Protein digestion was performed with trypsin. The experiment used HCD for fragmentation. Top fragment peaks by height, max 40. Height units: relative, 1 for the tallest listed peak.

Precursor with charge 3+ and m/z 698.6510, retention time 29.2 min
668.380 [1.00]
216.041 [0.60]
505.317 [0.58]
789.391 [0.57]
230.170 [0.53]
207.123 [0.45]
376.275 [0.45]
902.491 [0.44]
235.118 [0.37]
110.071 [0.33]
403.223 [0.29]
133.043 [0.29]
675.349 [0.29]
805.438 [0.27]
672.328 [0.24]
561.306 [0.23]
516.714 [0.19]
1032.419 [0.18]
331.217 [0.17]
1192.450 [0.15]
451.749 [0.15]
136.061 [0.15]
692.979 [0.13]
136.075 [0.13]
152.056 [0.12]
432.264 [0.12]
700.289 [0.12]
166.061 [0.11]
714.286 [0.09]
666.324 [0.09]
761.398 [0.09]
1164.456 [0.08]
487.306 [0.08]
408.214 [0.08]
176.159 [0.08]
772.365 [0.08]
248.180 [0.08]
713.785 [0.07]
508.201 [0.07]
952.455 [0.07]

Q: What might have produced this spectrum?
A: [TMT6plex]-TTENNY[Phospho]C[Carbamidomethyl]PHYEK[TMT6plex]
Estimated confidence: secure, 99%
Next best: n/a

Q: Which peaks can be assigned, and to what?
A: {"imm(H)": 110.071, "imm(C(cam))": 133.043, "imm(Y)": 136.075, "internal-PH-CO": 207.123, "imm(Y(ph))": 216.041, "intact tag": 230.170, "internal-PH": 235.118, "b1": 331.217, "y1": 376.275, "y4 2+": 403.223, "b2": 432.264, "y5 2+": 451.749, "y2-H2O": 487.306, "y2": 505.317, "b3": 561.306, "y3": 668.380, "b4": 675.349, "prec-NH3 3+": 692.979, "b9 2+": 713.785, "b9 2+ iso1": 714.286, "a5": 761.398, "b5-NH3": 772.365, "b5": 789.391, "y4": 805.438, "y5": 902.491, "b6": 1032.419, "a7": 1164.456, "b7": 1192.450}

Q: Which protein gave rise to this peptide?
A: Ephrin-B1 (EFNB1, P98172), residues 308 to 319.

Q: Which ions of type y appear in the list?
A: y1, y2, y3, y4 and y5.

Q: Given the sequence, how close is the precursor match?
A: -0.9 ppm, based on a calculated m/z of 698.6516.

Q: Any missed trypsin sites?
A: No missed cleavages.